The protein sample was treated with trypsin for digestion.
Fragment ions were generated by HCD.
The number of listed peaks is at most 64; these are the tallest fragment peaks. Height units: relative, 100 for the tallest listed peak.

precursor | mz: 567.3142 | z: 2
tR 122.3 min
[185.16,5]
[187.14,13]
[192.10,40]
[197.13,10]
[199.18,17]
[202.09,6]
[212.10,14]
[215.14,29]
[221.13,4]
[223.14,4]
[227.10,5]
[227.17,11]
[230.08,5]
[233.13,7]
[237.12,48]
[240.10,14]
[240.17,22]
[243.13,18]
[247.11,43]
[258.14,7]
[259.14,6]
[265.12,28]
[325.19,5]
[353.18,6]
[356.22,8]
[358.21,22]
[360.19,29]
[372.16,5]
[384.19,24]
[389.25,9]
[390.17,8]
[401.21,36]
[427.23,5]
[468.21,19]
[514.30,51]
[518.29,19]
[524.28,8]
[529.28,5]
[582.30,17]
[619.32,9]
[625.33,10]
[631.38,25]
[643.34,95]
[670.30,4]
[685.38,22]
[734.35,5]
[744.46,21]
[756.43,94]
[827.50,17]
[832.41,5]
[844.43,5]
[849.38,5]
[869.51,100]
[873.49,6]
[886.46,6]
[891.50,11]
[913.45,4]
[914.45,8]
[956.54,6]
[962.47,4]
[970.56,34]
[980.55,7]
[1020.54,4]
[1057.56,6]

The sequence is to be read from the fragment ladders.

Taking the precursor at m/z 567.3142 with its charge of 2+, we get a neutral mass of 1132.614 Da.

y ions in order from the C-terminus, measured from water plus a proton (19.018):
y 401.21: +382.19 = unidentified residues
y 514.30: +113.09 = L/I
y 643.34: +129.04 = E
y 756.43: +113.09 = L/I
y 869.51: +113.08 = L/I
y 970.56: +101.05 = T
End of the y ladder to MH+: 163.06 = Y

Sequence with mass gaps: YTLLEL[gap 382.19]. Each L may be isoleucine.

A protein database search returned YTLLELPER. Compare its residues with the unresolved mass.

PER weighs 382.196, for the gap of 382.19.
The whole peptide comes to 1132.613 Da, against 1132.614 measured.

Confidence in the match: 0.99
Matched peaks: {"int. TL-CO": 187.14, "int. TL-H2O": 197.13, "int. LL-CO": 199.18, "int. TL": 215.14, "int. PE": 227.10, "int. LL": 227.17, "a2": 237.12, "b2-H2O": 247.11, "b2": 265.12, "int. LLE": 356.22, "b3-H2O": 360.19, "y3-NH3": 384.19, "y3": 401.21, "y4": 514.30, "y5-H2O": 625.33, "y5": 643.34, "y6": 756.43, "y7": 869.51, "y8": 970.56}
Probably co-isolated: LEM(ox)LLETLR (2+), giving b2 243.13, y3 389.25, b3 390.17, y4 518.29, y5 631.38, y6 744.46, y7 891.50, y8 1020.54